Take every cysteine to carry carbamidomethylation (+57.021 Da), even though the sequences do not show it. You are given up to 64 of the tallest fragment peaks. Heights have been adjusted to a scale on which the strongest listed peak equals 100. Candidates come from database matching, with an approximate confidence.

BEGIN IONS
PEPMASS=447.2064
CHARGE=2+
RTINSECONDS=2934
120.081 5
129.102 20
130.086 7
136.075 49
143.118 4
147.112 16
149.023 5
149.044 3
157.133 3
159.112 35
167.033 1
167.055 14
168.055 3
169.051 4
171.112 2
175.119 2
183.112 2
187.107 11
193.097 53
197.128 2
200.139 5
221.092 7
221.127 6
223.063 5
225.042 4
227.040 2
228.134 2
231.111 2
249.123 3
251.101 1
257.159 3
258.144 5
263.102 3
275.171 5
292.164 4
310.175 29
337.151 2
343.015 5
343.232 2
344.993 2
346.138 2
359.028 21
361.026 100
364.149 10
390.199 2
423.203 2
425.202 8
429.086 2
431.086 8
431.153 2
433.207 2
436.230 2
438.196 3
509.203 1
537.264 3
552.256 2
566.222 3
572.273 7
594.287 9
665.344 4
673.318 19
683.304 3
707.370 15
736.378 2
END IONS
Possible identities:
1. GYTFDYK - high, 99%
Mods: none
Molecular formula: C43H56N8O13
Calculated monoisotopic mass: 892.3967 Da
Error: +1.7 ppm
Matched intensity: 43%
Bond coverage: 5 of 6
Precursor neutral mass: 892.398 Da
Assignments:
120.08 → imm(F)
129.10 → y1-18
130.09 → y1-17
136.08 → imm(Y)
147.11 → y1
193.10 → a2
221.09 → b2
292.16 → y2-18
310.18 → y2
346.14 → int(TFD-18)
364.15 → int(TFD)
425.20 → y3
438.20 → precursor-18^2
566.22 → b5-18
572.27 → y4
673.32 → y5
Probable co-eluting peptide: SVLGFDQK, charge 2, m/z 447.24; its peaks: b2 187.11, y2 275.17, y3 390.20, y4 537.26, y5 594.29, y6 707.37

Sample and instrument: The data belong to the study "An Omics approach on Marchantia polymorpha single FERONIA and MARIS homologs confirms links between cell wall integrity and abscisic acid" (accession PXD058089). The sample was sourced from Marchantia polymorpha. Sample details: run type: fraction series; material: thallus with rhizoids; pooled conditions: Tak-1, Tak-2, Mpfer-1, Mpmri-1; extract: strong cation exchange fractionation; fraction: SCX fraction 5. Digest: trypsin. The instrument was Q Exactive Plus, and the fragmentation method was HCD.